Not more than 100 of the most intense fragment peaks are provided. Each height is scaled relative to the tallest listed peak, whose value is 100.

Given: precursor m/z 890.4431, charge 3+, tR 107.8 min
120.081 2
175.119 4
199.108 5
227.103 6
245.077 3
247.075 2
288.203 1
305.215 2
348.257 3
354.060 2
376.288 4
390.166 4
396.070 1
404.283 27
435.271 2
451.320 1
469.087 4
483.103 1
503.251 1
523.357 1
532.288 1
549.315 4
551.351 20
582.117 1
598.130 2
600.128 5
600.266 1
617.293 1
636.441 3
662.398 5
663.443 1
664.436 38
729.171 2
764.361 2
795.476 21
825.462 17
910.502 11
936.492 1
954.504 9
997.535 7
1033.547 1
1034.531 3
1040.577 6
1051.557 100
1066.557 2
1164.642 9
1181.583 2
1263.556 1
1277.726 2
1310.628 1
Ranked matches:
1) (tmtpro)-VFIMDSC(triox)DELIPEYLNFIR (0.90)
Elemental formula: C114[13C]7H186N24[15N]2O37S2 | Monoisotopic mass: 2668.3089 Da | Bonds covered: 17 of 18 | Protein match: Heat shock protein HSP 90-beta (Hsp90ab1, P34058) | Location: 360-378 | Protein's organism: Rattus norvegicus | Measured neutral mass: 2668.307 Da | Stretches of unproven order: C7-D8
Fragment assignments:
m/z 175.119: y1
m/z 288.203: y2
m/z 435.271: y3
m/z 549.315: y4
m/z 662.398: y5
m/z 825.462: y6
m/z 954.504: y7
m/z 1051.557: y8
m/z 1164.642: y9
m/z 1277.726: y10
m/z 404.283: b1
m/z 551.351: b2
m/z 664.436: b3
m/z 795.476: b4
m/z 910.502: b5
m/z 997.535: b6
m/z 1263.556: b8
m/z 532.288: y4-NH3
m/z 936.492: y7-H2O
m/z 1033.547: y8-H2O
m/z 1034.531: y8-NH3
m/z 376.288: a1
m/z 523.357: a2
m/z 636.441: a3
m/z 199.108: int(PE-CO)
m/z 227.103: int(PE)
m/z 245.077: int(DE)
m/z 247.075: int(MD)
m/z 354.060: int(DSC(triox))
m/z 390.166: int(PEY)
m/z 396.070: int(C(triox)DE)
m/z 469.087: int(DSC(triox)D)
m/z 483.103: int(SC(triox)DE)
m/z 503.251: int(IPEY)
m/z 617.293: int(PEYLN)
m/z 764.361: int(PEYLNF)
m/z 120.081: imm F
m/z 305.215: cleaved tag

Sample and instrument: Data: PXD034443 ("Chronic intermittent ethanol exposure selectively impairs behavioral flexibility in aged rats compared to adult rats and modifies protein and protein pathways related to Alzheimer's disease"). Biological source: Rattus norvegicus. The sample: material: hippocampus; time: aged (70 weeks old at start); tmt mix: ethanol gavage and water gavage rats; fraction: 4. Proteins were proteolysed with trypsin. Measurements were performed with Q Exactive HF as the instrument.